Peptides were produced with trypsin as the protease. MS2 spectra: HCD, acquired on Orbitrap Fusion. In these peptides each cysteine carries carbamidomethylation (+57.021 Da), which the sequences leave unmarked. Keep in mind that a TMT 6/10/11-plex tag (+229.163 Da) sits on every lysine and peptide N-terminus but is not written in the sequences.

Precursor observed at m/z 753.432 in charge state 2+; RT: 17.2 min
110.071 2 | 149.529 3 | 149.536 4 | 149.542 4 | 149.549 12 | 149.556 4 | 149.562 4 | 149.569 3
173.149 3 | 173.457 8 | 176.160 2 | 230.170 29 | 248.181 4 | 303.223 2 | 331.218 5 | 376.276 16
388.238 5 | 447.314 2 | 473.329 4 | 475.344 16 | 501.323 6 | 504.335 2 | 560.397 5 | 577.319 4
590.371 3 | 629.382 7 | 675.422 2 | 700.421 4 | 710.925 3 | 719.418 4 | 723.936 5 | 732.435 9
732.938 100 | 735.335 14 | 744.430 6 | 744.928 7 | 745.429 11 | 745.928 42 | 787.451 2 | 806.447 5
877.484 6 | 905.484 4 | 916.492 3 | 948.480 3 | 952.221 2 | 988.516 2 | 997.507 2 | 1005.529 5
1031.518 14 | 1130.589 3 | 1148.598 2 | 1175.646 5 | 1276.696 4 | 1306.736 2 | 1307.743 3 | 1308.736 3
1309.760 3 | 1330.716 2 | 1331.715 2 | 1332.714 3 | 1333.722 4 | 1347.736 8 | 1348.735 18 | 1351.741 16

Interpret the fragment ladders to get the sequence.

The precursor has m/z 753.432 and charge 2+, which gives a neutral mass of 1504.849 Da.

y series, reading in from the C-terminus, initial value water plus a proton (19.018):
y1 376.276: +357.258 = K(+229.16)
y2 475.344: +99.068 = V
y3 590.371: +115.027 = D
y4 719.418: +129.047 = E
y5 806.447: +87.029 = S
y6 877.484: +71.037 = A
y? 1175.646: +298.162 = unidentified residues
Subtracting the last y ion from MH+: 330.21 = T with the terminal +229.16

Beginning at a proton (1.007), read the b ions from the N-terminus:
b1 331.218: +330.211 = T with the terminal +229.16
b2 388.238: +57.020 = G
b3 501.323: +113.085 = L/I
b4 629.382: +128.059 = Q
b5 700.421: +71.039 = A
b6 787.451: +87.030 = S
b7 916.492: +129.041 = E
b8 1031.518: +115.026 = D
b9 1130.589: +99.071 = V
Step from the final b ion to the whole peptide (MH+ - H2O): 357.26 = K(+229.16)

The peptide matched here is TGIQASEDVK; its mass is calculated as 1504.850 Da. The ladders do not distinguish L from I.

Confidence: high, 99%
Annotated peaks: 376.28 y1; 475.34 y2; 590.37 y3; 719.42 y4; 806.45 y5; 877.48 y6; 1175.65 y9; 331.22 b1; 388.24 b2; 501.32 b3; 629.38 b4; 700.42 b5; 787.45 b6; 916.49 b7; 1031.52 b8; 1130.59 b9; 988.52 y7-NH3; 303.22 a1; 473.33 a3; 744.43 prec-H2O^2+; 230.17 intact tag; 744.93 prec-H2O^2+ isotope; 745.43 prec-H2O^2+ 2nd isotope